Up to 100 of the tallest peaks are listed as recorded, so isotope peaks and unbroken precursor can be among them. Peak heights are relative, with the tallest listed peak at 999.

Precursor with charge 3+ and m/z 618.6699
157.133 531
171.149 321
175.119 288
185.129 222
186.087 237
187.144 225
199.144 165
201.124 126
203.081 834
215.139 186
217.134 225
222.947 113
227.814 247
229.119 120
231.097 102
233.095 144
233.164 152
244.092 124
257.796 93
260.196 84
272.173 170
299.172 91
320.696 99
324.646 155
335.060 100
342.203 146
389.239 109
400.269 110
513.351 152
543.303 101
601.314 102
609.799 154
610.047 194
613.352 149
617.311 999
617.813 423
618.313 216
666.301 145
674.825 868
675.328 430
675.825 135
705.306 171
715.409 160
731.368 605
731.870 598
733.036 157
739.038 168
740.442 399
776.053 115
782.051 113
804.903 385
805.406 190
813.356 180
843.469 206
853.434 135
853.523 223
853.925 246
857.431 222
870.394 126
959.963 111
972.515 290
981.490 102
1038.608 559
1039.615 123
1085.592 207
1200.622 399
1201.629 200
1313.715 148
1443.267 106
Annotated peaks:
mz,ion
175.119,y1 +R
272.173,y2 +P
400.269,y3 +K
513.351,y4 +I
715.409,y6 +SD
843.469,y7 +Q
972.515,y8 +E
1085.592,y9 +L
543.303,y9(2+)
1200.622,y10 +D
1313.715,y11 +L
185.129,b2 +IA
299.172,b4 +GG
157.133,a2
186.087,internal AGG
244.092,internal GGE
342.203,internal ILD
1201.629,y10+i
Assignment: IAGGEILDLEQSDIKPR
P(correct): 0.99
Mods: none; Formula: C80H136N22O28; Monoisotopic mass: 1852.9894 Da; Share of listed intensity explained: 23%; Backbone bonds with an ion: 12 of 16; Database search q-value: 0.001; From protein: Biotin carboxylase (F2N06_00130, A0A3H9RDM8); Organism: Campylobacter jejuni; Neutral mass: 1852.988 Da; Order taken from the database: I1-A2, E5-I6, S12-D13

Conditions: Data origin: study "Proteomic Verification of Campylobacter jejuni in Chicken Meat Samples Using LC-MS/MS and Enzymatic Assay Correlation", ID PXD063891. Taxon: Campylobacter jejuni. Experimental condition: material: bacterial colonies isolated from retail chicken meat; medium: selective agar, microaerobic, 37 °C; extract: whole-cell lysate, in-gel trypsin digest. Digestion enzyme: trypsin. Spectra were acquired on Orbitrap Exploris 240.